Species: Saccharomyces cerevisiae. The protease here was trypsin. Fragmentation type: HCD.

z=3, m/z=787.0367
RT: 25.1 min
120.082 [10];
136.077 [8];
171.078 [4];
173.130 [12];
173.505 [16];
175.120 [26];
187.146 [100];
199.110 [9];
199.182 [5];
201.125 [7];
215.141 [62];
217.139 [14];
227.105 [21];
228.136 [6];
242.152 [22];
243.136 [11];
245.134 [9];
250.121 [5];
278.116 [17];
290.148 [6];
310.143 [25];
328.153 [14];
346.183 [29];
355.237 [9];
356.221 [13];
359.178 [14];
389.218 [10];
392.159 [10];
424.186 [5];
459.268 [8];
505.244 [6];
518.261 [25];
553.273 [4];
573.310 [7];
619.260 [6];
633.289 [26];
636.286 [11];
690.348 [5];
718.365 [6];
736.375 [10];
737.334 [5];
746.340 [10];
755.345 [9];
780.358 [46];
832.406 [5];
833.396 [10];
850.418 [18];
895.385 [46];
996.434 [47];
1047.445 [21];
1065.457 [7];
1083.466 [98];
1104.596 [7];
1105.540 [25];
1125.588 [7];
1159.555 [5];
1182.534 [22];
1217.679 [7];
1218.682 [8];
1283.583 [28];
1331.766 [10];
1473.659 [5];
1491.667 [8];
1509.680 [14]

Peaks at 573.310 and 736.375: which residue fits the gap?
The residue mass of tyrosine (Y) is 163.063, which matches the gap of 163.065.

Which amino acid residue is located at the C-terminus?
R (arginine).

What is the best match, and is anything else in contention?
{"TIMINYNPETVSTDFDEVDR": "firm"}

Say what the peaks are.
120.082,imm. F
136.077,imm. Y
173.130,int(TV-28)
175.120,y(1)
187.146,a(2)
199.110,int(PE-28)
201.125,int(TV)
215.141,b(2)
217.139,int(IM-28)
227.105,int(PE)
228.136,int(IN)
245.134,int(IM)
250.121,int(NY-28)
278.116,int(NY)
290.148,y(2)
310.143,int(PET-18)
328.153,int(PET)
346.183,b(3)
359.178,int(MIN)
389.218,y(3)
392.159,int(NYN)
459.268,b(4)
505.244,int(INYN)
518.261,y(4)
573.310,b(5)
633.289,y(5)
718.365,b(6)-18
736.375,b(6)
746.340,y(13)-18^2
755.345,y(13)^2
780.358,y(6)
832.406,b(7)-18
833.396,b(7)-17
850.418,b(7)
895.385,y(7)
996.434,y(8)
1065.457,y(9)-18
1083.466,y(9)
1159.555,b(10)-18
1182.534,y(10)
1283.583,y(11)
1491.667,y(13)-18
1509.680,y(13)

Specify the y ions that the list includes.
y1, y2, y3, y4, y5, y6, y7, y8, y9, y10, y11 and y13.

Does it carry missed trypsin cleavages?
No site was missed.

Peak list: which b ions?
b2, b3, b4, b5, b6 and b7.